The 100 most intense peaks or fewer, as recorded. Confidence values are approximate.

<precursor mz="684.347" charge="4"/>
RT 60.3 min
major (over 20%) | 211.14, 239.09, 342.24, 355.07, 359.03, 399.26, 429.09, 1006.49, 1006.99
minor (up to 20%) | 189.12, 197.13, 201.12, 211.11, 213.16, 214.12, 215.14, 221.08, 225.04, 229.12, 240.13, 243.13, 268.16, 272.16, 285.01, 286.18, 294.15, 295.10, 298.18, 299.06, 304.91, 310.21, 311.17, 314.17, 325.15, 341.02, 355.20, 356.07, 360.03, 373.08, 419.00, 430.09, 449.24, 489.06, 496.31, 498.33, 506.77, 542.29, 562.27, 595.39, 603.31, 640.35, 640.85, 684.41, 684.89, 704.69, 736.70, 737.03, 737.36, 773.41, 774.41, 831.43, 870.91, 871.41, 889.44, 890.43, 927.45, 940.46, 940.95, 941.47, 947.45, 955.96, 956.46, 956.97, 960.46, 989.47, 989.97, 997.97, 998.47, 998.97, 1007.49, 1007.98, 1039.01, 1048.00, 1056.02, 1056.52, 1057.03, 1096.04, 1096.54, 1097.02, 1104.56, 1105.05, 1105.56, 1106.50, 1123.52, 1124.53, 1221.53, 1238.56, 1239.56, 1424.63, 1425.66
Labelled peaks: 286.18 = a3, 314.17 = b3, 562.27 = y8++, 736.70 = y18+++, 737.03 = y18+++ 13C, 737.36 = y18+++ 13C2, 831.43 = y6, 870.91 = y13++, 871.41 = y13++ 13C, 927.45 = y14++, 947.45 = y15-NH3++, 955.96 = y15++, 956.46 = y15++ 13C, 956.97 = y15++ 13C2, 960.46 = y7, 997.97 = y16-NH3++, 998.47 = y16-NH3++ 13C, 998.97 = y16-NH3++ 13C2, 1006.49 = y16++, 1006.99 = y16++ 13C, 1007.49 = y16++ 13C2, 1007.98 = y16++ 13C3, 1056.02 = y17++, 1056.52 = y17++ 13C, 1057.03 = y17++ 13C2, 1096.04 = y18-NH3++, 1096.54 = y18-NH3++ 13C, 1104.56 = y18++, 1106.50 = y8-NH3, 1123.52 = y8, 1124.53 = y8 13C, 1221.53 = y9-NH3, 1238.56 = y9, 1239.56 = y9 13C, 1424.63 = y10
Putative peptide: ALEVNPVTGLTSKWDYENNRWKN - almost certain, 99%
Modified residues: none; Molecular formula: C122H184N34O38; Matched intensity: 26%; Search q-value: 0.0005; Protein match: Cytochrome c oxidase subunit 4 (HERILL_LOCUS9041, A0A7R8USJ3); Residues: 155-177; Residues whose order the peaks leave open: A1-E3, V4-N5, T11-K13, N18-N23

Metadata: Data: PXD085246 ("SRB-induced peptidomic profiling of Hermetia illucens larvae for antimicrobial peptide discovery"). The sample material stems from Hermetia illucens. Sample conditions: material: whole larvae; time: fifth-instar larvae, 24 h after challenge; treatment: untreated control; extract: 8 M urea lysate, ultrafiltration filtrate (peptides). Enzyme field: none; sample not digested. Precursors were fragmented using HCD; instrument: Q Exactive HF-X.